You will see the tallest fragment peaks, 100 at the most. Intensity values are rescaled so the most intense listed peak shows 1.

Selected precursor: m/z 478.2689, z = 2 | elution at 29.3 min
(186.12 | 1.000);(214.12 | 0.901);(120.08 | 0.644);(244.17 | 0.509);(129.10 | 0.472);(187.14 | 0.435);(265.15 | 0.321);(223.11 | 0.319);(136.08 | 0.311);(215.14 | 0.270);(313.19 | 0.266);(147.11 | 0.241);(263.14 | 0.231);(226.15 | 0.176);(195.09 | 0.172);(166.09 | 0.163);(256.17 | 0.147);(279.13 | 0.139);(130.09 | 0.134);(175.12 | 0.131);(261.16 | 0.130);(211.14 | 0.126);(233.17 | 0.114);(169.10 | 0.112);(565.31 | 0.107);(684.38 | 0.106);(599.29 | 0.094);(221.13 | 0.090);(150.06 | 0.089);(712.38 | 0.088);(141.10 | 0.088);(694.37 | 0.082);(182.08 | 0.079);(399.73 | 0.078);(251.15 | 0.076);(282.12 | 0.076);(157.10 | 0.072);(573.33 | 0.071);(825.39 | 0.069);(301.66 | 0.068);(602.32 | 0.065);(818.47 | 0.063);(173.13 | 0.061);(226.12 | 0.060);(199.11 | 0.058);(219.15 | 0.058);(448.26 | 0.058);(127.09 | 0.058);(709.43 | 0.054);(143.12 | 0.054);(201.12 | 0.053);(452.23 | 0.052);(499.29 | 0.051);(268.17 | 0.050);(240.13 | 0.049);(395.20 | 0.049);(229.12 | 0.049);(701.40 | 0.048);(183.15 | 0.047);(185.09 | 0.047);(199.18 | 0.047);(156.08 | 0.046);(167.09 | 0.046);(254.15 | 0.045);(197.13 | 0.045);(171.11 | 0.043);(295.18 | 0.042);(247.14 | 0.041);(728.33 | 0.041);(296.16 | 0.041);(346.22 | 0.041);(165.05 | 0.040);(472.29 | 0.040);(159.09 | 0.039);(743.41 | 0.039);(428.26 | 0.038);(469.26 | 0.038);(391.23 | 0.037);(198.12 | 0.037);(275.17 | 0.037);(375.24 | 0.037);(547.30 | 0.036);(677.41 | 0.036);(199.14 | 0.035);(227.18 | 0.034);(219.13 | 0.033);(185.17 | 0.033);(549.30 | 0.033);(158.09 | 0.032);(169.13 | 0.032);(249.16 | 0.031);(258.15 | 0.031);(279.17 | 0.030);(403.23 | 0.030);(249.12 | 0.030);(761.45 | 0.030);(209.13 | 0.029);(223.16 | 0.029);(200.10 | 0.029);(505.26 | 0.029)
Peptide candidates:
#1 HGSILGFPK (confidence 0.90)
Mods: none; Chemical formula: C45H70N12O11; Error: -5.7 ppm; Share of listed intensity explained: 29%; Cleavages seen: 8 of 8; Specificity: one end was not made by the enzyme; Residues whose order the peaks leave open: none
Matched peaks:
F immonium: 120.08
y1-H2O: 129.10
y1-NH3: 130.09
y1: 147.11
a2: 167.09
b2: 195.09
y2-H2O: 226.15
int GSI-H2O: 240.13
y2: 244.17
int GSI: 258.15
b3: 282.12
y3: 391.23
b4: 395.20
y4: 448.26
precursor-H2O 2+: 469.26
b6-H2O: 547.30
b6: 565.31
a7: 684.38
b7-H2O: 694.37
b7: 712.38
y7: 761.45
y8: 818.47

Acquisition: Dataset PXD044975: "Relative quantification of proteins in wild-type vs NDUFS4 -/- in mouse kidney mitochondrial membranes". Sample organism: Mus musculus. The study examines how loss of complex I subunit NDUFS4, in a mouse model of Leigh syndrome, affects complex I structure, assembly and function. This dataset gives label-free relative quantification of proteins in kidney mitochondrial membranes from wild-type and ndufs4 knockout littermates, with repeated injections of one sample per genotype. The sample: material: kidney mitochondrial membranes; genotype: Ndufs4 knockout (-/-); health: Leigh syndrome model; time: age 4-5 weeks. Protease for the digest: trypsin. The instrument was Q Exactive HF, and the fragmentation method was HCD.